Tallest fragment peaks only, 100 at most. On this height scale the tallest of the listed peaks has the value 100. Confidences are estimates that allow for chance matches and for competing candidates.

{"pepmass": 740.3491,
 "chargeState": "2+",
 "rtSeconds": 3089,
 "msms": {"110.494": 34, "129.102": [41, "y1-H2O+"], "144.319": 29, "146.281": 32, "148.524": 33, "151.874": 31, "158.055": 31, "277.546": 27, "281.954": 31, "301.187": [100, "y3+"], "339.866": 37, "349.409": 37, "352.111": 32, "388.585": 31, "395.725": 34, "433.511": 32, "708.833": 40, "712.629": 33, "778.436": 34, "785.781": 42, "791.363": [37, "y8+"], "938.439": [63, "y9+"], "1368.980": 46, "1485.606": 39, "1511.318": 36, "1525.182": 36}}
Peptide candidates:
1) ANENLFATTGC(+57.02)PGK, tentative
Observed mass: 1478.684 Da

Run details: Species sampled: Sparus aurata. The sample: material: skin mucus; treatment: hypoxia. Digestion of the proteins employed trypsin. MS/MS acquired on Q Exactive.